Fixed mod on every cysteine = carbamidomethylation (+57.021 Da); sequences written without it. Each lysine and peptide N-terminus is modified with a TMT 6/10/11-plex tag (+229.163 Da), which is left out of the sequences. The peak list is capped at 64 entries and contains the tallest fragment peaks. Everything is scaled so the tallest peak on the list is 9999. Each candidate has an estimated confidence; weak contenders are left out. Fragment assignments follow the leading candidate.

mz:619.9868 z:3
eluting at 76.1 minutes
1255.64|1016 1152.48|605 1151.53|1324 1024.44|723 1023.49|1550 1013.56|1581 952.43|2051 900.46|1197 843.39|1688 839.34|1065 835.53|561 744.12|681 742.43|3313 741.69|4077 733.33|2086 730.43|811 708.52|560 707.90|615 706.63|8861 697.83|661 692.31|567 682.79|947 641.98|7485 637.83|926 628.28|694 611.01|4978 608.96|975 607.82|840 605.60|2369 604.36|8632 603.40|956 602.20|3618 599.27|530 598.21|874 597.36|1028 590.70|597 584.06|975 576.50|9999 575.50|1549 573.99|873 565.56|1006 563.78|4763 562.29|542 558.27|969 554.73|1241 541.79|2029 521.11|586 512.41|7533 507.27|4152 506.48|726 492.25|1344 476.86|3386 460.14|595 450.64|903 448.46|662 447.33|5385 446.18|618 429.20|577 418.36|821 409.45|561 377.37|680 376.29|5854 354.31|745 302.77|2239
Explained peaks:
354.31  y4²⁺
376.29  y1
377.37  y1 13C
418.36  y5²⁺
447.33  y2
448.46  y2 13C
476.86  b6²⁺
512.41  b7²⁺
558.27  y3-H2O
576.50  b8²⁺ or y3
584.06  y8²⁺
641.98  b9²⁺
692.31  b4
706.63  b10²⁺
835.53  y5
839.34  b5
952.43  b6
1023.49  b7
1024.44  b7 13C
1151.53  b8
1152.48  b8 13C
Peptide call: EMDSFLAQMEAK - almost certain
Modifications: only the fixed ones; Molecular formula: C75[13C]8H134N16[15N]2O25S2; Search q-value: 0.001; Protein: DnaJ homolog subfamily C member 9 (Dnajc9, Q91WN1); Protein positions: 230-241; Organism: Mus musculus; Precursor neutral mass: 1856.939 Da; Residues whose order the peaks leave open: E1-S4

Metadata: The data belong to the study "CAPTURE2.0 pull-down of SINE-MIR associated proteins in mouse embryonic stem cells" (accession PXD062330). The origin of the sample is Mus musculus. CAPTURE2.0 biotin pull-down eluates digested on S-Trap micro columns, TMTsixplex labelled and pooled; nanoLC on ACQUITY BEH C18 column coupled to Orbitrap Eclipse Tribrid, LC-MS/MS. Recorded for this sample: strain: embryonic stem cells; material: cells; extract: CAPTURE2.0 biotin pull-down (biotinylated dCas9 with MIR-targeting sgRNAs). Protease for the digest: trypsin. The instrument in this experiment was Orbitrap Eclipse; ions were fragmented by CID. MS2 resolution: low (0.5 m/z tolerance).